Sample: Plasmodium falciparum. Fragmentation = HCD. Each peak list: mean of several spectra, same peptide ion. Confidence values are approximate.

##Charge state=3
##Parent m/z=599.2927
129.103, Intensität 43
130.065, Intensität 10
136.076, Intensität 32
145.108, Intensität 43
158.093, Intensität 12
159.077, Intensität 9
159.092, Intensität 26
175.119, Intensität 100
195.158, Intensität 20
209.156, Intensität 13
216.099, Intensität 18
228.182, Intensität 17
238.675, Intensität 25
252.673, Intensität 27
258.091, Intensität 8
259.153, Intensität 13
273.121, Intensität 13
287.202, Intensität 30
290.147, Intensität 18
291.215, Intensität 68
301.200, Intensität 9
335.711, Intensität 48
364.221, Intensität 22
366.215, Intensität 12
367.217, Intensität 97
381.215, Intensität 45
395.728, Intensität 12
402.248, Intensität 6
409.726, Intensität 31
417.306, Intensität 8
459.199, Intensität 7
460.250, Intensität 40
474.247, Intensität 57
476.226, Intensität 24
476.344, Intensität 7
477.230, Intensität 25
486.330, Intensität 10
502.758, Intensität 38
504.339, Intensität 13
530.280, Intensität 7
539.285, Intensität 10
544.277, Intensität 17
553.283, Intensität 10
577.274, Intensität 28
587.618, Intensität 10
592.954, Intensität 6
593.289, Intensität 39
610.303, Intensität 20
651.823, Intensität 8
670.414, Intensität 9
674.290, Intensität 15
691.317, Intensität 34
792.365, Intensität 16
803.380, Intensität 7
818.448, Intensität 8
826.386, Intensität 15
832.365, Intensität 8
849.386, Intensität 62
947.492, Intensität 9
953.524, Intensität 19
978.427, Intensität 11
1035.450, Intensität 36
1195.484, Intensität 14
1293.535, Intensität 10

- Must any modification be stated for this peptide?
  Yes. To report: an iTRAQ 4-plex tag on the N-terminus, an iTRAQ 4-plex tag on K1 and carbamidomethylation on C4.

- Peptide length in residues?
  The peptide is 13 residues long.

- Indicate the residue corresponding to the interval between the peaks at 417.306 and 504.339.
  gap=87.033; residue=serine (S); residue mass=87.032

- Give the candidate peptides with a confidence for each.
  [+144.1021]-K[+144.1021]SPC[+57.0215]GEGTNTWDR
Certainty: 99%

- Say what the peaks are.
  y1 175.119
y2 290.147
y3 476.226
y4 577.274
y5 691.317
y6 792.365
y7 849.386
y8 978.427
y9 1035.450
y10 1195.484
b1 417.306
b1++ 209.156
b2 504.339
b2++ 252.673
b3++ 301.200
b4++ 381.215
b5 818.448
b5++ 409.726
b6 947.492
b6++ 474.247
b7++ 502.758
b8++ 553.283
b9++ 610.303
y1-NH3 158.093
y2-NH3 273.121
y3-NH3 459.199
y5-NH3 674.290
y7-NH3 832.365
b2-H2O 486.330
b8-H2O++ 544.277
b10-H2O++ 651.823
a2 476.344
precursor-H2O+++ 593.289
int GT 159.077
int TN 216.099
int PC[+57.0215] 258.091
imm. W 159.092
whole tag 145.108

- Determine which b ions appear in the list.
  b1, b2, b3, b4, b5, b6, b7, b8 and b9.